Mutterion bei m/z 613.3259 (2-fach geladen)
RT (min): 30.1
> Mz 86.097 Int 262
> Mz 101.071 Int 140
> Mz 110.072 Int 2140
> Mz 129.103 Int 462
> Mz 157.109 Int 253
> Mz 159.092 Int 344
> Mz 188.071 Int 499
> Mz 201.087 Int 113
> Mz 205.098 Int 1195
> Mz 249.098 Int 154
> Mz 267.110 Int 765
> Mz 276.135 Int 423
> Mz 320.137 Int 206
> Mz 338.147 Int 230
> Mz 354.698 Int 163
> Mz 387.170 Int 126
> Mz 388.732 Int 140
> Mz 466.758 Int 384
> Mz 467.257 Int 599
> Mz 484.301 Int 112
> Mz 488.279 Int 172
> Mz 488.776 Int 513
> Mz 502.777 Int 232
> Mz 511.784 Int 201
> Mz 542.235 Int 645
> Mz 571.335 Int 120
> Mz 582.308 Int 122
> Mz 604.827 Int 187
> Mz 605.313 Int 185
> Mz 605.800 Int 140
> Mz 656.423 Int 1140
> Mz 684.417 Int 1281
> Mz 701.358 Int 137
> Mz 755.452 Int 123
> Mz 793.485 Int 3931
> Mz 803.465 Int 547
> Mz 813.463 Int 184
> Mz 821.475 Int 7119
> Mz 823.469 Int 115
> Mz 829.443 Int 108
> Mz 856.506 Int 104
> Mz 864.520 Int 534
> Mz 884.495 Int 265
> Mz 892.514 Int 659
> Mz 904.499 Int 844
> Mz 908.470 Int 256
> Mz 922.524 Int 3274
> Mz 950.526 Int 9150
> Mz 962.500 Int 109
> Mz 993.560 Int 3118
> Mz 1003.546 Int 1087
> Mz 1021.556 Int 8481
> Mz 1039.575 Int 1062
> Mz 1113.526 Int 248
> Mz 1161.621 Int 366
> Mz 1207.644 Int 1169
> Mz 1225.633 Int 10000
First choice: RQKASIHEAW, moderate; or RQKASLHEAW, very low
I/L variants: identical fragment masses.
Marked peaks for the leading candidate: 86.097 L/I immonium; 101.071 Q immonium; 110.072 H immonium; 159.092 W immonium; 201.087 internal-EA; 205.098 y1; 249.098 internal-HE-H2O; 267.110 internal-HE; 276.135 y2; 320.137 internal-HEA-H2O; 338.147 internal-HEA; 387.170 y3-H2O; 466.758 b8-H2O^2; 484.301 b4; 542.235 y4; 571.335 b5; 656.423 a6; 684.417 b6; 793.485 a7; 803.465 b7-H2O; 821.475 b7; 922.524 a8; 950.526 b8; 993.560 a9; 1003.546 b9-H2O; 1021.556 b9

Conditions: Material from Homo sapiens was analysed. Recorded for this sample: extract: MHC class I immunoprecipitated peptides. Undigested sample; no protease applied. Source instrument: orbitrap.